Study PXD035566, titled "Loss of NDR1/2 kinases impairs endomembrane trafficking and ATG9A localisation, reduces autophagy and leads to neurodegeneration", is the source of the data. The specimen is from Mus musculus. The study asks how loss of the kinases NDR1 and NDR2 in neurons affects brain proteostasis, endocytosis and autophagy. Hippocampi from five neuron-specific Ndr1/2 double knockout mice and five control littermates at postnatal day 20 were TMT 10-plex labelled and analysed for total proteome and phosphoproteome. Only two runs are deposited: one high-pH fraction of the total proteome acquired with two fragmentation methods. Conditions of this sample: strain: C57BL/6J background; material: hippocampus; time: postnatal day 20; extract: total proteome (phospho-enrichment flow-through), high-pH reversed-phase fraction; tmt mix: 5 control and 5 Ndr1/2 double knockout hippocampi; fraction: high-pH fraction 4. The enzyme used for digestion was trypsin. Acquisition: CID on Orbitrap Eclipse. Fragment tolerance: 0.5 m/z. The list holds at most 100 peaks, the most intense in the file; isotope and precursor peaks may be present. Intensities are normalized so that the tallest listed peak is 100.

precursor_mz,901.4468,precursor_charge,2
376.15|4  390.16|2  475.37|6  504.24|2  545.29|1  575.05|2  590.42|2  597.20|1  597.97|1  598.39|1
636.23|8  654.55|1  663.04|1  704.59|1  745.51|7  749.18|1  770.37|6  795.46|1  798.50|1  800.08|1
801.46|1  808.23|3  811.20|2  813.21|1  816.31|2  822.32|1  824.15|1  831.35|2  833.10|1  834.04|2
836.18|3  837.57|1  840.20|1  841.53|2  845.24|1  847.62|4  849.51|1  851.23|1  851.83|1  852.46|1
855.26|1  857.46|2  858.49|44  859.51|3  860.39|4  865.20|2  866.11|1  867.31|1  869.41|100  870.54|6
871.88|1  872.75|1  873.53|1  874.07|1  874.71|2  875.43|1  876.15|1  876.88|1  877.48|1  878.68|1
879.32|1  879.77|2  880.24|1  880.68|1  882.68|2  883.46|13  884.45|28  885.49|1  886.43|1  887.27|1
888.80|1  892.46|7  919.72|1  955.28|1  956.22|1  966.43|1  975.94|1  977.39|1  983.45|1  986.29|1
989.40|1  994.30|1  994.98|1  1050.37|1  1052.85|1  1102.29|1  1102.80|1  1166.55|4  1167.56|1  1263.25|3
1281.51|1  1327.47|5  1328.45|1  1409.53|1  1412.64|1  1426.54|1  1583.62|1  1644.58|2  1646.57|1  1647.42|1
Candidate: (tmt)-C(cam)MDLSASAM(ox)DVK(tmt) (very likely)
Calculated monoisotopic mass: 1800.8826 Da
Bond coverage: 4 of 11
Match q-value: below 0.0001
Protein: Protein piccolo (Pclo, Q9QYX7)
Measured neutral mass: 1800.879 Da
Fragment annotation: 376.15 = y1+, 475.37 = y2+, 636.23 = b3+, 836.18 = b5+, 892.46 = prec-H2O++, 1166.55 = y9+, 1167.56 = y9+ isotope, 1327.47 = b10+, 1328.45 = b10+ isotope